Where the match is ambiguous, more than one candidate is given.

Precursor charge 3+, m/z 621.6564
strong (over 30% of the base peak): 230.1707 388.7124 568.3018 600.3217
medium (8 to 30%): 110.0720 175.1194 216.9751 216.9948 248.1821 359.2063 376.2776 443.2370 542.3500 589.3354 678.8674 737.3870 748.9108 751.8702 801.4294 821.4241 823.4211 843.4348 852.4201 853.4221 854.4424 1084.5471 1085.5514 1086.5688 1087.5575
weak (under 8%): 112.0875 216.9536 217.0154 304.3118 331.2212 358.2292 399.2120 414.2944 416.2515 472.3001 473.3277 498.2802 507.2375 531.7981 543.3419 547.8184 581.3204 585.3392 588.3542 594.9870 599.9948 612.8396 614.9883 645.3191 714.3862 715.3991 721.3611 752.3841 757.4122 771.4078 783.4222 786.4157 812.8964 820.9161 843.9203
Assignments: {"175.1194": "y1", "507.2375": "y4", "358.2292": "b1", "547.8184": "b5^2", "678.8674": "b7^2", "714.3862": "b8^2", "771.4078": "b9^2", "443.2370": "y4-CH4SO", "612.8396": "b6-NH3^2", "600.3217": "prec-CH4SO^3", "112.0875": "imm R-NH3", "230.1707": "cleaved tag"}
Sequence: [+229.1629]-QTYDK[+229.1629]FDANM[+15.9949]R
Assignment confidence: 90%
Modified residues: a TMT 6/10/11-plex tag on the N-terminus, a TMT 6/10/11-plex tag on K5 and oxidation on M10
Chemical formula: C75[13C]8H129N19[15N]2O25S
Calculated monoisotopic mass: 1861.9398 Da
Mass error: +4.0 ppm
Bond coverage: 6 of 10
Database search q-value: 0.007
Taxon: Rattus norvegicus
Precursor neutral mass: 1861.947 Da
Stretches of unproven order: T2-K5, F6-D7

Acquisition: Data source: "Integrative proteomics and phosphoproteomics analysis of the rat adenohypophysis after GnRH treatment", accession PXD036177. Source species: Rattus norvegicus. Conditions of this sample: material: adenohypophysis; multiplexed conditions: negative control and GnRH (gonadorelin) treated. The protein sample was treated with trypsin for digestion. Recorded with HCD fragmentation (instrument: Q Exactive HF).